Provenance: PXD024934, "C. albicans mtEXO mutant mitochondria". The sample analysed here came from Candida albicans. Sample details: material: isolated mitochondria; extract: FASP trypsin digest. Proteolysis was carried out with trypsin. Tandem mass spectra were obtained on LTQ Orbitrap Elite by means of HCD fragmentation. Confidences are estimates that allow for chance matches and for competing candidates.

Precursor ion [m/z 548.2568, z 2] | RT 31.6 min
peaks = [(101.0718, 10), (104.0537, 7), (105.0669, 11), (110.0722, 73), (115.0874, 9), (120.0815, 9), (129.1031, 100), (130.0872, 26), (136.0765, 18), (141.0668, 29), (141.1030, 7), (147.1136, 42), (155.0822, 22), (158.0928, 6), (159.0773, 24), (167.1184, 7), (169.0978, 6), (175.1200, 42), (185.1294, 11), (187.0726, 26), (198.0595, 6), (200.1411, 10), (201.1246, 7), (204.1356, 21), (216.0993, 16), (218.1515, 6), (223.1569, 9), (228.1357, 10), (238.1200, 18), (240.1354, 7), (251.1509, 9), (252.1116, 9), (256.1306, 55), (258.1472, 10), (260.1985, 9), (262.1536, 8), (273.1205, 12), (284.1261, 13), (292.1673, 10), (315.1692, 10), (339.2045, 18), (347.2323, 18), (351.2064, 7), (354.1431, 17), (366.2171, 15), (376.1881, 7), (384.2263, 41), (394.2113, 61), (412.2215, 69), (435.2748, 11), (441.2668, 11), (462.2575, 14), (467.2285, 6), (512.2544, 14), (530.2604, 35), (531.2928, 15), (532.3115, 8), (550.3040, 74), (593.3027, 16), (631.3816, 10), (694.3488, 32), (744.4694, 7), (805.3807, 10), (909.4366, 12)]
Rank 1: ADSQTMDSLK (confidence 99%)
Modifications: none
Chemical formula: C43H74N12O19S
Theoretical neutral mass: 1094.4914 Da
Precursor mass error: +7.0 ppm
Share of listed intensity explained: 27%
Backbone bonds with an ion: 7 of 9
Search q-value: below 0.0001
Protein: Rpl7p (RPL7, Q59V85)
Taxon: Candida albicans
Neutral mass: 1094.499 Da
Residues the ladder does not order: A1-D2, S3-Q4
Marked peaks: 101.07 is imm. Q, 104.05 is imm. M, 129.10 is y1-H2O, 130.09 is y1-NH3, 147.11 is y1, 159.08 is a2, 187.07 is b2, 260.20 is y2, 347.23 is y3, 462.26 is y4, 593.30 is y5, 694.35 is y6, 805.38 is y7-NH3, 909.44 is y8